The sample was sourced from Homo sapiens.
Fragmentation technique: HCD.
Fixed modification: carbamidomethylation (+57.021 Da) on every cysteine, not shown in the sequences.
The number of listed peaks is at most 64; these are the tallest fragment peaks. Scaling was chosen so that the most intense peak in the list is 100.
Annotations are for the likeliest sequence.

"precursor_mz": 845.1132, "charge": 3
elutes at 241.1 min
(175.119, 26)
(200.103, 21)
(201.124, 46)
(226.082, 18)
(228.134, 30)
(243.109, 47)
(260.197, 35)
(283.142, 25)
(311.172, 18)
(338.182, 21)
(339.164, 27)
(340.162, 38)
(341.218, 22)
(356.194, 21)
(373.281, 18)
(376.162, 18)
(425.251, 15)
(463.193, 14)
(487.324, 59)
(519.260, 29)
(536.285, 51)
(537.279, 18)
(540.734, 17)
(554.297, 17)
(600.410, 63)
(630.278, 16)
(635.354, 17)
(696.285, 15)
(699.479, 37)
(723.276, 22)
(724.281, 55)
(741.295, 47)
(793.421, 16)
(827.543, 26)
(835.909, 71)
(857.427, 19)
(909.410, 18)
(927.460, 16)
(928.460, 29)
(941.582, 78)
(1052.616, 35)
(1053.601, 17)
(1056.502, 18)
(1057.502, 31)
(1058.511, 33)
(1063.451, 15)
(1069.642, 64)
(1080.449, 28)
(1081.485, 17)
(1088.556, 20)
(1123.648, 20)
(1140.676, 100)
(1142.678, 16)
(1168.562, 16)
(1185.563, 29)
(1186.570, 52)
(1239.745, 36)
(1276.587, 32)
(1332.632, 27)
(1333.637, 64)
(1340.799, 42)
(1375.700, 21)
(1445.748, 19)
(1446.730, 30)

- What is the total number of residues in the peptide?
  It has 24 residues.

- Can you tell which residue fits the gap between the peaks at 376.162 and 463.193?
  gap=87.031; residue=serine (S); residue mass=87.032

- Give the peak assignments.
  m/z 200.103: int AQ
m/z 201.124: int TV
m/z 228.134: int QV
m/z 243.109: int QN
m/z 260.197: y2
m/z 283.142: int PAN
m/z 340.162: int PANG
m/z 341.218: int QVL
m/z 356.194: int ANGL
m/z 373.281: y3
m/z 376.162: b4
m/z 463.193: b5
m/z 487.324: y4
m/z 554.297: int PANGLT
m/z 600.410: y5
m/z 699.479: y6
m/z 724.281: b7-NH3
m/z 741.295: b7
m/z 827.543: y7
m/z 941.582: y8
m/z 1052.616: y9-NH3
m/z 1069.642: y9
m/z 1080.449: b11
m/z 1123.648: y10-NH3
m/z 1140.676: y10
m/z 1239.745: y11
m/z 1276.587: b13-H2O
m/z 1340.799: y12

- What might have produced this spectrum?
  1. FGGNSFMPANGLTVAQNQVLNLIK (secure)

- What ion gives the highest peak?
  m/z 1140.676 is identified as y10, representing the last 10 residues (AQNQVLNLIK), charge 1+.